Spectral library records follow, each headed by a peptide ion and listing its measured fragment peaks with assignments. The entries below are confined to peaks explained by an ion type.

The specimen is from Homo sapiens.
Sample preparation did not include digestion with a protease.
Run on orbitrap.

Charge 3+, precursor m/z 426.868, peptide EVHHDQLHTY
101.07/21 (imm. Q)
102.06/64 (a1)
110.07/1000 (imm. H)
136.08/415 (imm. Y)
182.08/227 (y1)
201.12/135 (a2)
229.12/35 (b2)
239.11/40 (internal HT)
243.12/37 (b4-H2O^2+)
251.15/44 (internal LH)
253.09/17 (internal HD)
265.12/30 (y2-H2O)
275.12/47 (internal HH)
283.13/116 (y2)
348.17/104 (b3-H2O)
364.66/29 (b6-H2O^2+)
402.18/58 (y3-H2O)
420.19/36 (y3)
448.21/34 (y7-H2O^2+)
485.23/49 (b4-H2O)
494.23/55 (internal HDQL)
515.26/27 (y4-H2O)
540.25/19 (b9-H2O^2+)
549.26/17 (b9^2+)
600.25/107 (b5-H2O)
728.31/185 (b6-H2O)
758.35/38 (y6-H2O)
841.40/207 (b7-H2O)
859.42/31 (b7)
913.42/19 (y7)
978.46/50 (b8-H2O)
1032.47/55 (y8-H2O)
1050.48/51 (y8)
1278.59/251 (parent)
P(correct): 99%